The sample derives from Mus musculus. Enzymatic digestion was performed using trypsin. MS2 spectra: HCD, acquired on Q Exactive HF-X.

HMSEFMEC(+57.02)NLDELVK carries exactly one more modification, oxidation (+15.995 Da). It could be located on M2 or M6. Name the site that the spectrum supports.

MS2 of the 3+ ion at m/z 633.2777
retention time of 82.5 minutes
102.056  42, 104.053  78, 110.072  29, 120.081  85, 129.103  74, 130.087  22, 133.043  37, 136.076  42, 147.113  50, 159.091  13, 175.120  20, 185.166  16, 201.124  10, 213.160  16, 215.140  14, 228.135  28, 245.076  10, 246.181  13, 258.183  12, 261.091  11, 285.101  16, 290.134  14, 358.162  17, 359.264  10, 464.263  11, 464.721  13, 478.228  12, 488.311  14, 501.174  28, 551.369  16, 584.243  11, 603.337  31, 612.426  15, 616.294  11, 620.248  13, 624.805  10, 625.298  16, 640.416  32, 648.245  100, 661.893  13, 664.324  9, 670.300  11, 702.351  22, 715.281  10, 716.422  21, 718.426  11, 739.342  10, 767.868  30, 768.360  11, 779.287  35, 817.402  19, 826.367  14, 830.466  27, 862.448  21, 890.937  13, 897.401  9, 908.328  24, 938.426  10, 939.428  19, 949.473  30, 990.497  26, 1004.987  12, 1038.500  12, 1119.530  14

M2 is the modified position, so the peptide reads HM(+15.99)SEFMEC(+57.02)NLDELVK. On the basis of b2 at 285.101 and b4 at 501.174, the site that fits is M2, not M6.

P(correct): 99%
Marked peaks:
102.056,imm. E
104.053,imm. M
110.072,imm. H
120.081,imm. F
129.103,y1-H2O
130.087,y1-NH3
133.043,imm. C(cam)
147.113,y1
185.166,int LV-CO
213.160,int LV
228.135,int NL
245.076,int DE
246.181,y2
261.091,int ME
285.101,b2
358.162,int LDE
359.264,y3
488.311,y4
501.174,b4
584.243,b5-CH4SO
603.337,y5
620.248,a5
648.245,b5
716.422,y6
779.287,b6
830.466,y7
908.328,b7
990.497,y8
1119.530,y9